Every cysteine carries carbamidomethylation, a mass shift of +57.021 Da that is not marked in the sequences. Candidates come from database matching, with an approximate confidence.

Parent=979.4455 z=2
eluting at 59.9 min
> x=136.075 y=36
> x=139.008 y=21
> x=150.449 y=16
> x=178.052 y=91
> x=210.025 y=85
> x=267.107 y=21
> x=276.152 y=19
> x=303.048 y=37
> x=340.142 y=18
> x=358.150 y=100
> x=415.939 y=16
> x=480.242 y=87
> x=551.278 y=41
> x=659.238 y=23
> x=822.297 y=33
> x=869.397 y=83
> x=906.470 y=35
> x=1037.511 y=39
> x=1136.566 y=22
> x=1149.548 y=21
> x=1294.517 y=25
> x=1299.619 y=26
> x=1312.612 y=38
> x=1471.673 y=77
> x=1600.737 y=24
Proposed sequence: YGHEGDYVMGANIAGFEK (0.99)
Modified residues: none; Mass error: +4.5 ppm; Bond coverage: 11 of 17; Neutral mass: 1956.876 Da
Peak annotations: {"b3": 358.150, "y4": 480.242, "y16(2+)": 869.397, "y14": 1471.673, "y5": 551.278, "y10": 1037.511, "imm(Y)": 136.075, "y9": 906.470, "b7": 822.297, "y12": 1299.619, "b12": 1294.517, "y15": 1600.737, "b6": 659.238, "y11": 1136.566, "internal HE": 267.107, "y2": 276.152, "b3-H2O": 340.142}

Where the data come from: Digest: trypsin. Run on Q Exactive HF.